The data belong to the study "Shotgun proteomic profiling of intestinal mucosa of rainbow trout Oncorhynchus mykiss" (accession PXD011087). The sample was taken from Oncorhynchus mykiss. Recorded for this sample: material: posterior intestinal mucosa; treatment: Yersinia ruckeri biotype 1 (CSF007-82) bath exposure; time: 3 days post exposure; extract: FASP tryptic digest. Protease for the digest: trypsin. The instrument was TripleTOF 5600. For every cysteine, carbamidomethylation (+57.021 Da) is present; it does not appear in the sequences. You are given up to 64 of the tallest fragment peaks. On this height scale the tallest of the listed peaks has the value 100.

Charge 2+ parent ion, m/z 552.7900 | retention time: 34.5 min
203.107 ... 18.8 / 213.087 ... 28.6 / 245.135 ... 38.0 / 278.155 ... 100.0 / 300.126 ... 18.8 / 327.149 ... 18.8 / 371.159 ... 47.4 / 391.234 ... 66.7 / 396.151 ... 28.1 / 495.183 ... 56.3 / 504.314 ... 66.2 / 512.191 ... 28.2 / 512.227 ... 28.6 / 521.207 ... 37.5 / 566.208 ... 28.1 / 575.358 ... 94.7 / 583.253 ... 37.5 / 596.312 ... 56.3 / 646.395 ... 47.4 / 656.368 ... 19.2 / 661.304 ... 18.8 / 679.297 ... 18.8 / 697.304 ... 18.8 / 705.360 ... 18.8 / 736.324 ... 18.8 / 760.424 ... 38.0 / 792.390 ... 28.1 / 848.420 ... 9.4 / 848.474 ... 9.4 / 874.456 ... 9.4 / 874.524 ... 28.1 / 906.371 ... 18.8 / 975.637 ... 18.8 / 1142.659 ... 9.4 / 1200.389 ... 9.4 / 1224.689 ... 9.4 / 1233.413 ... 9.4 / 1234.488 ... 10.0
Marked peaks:
- 278.155: y2
- 391.234: y3
- 504.314: y4
- 575.358: y5
- 646.395: y6
- 760.424: y7
- 213.087: b2-H2O
- 583.253: b6-H2O
- 697.304: b7-NH3
- 203.107: a2
- 300.126: internal NNA
Shortlist: {"ETNNAAIIMK": "75%", "ETNNAAILMK": "20%"}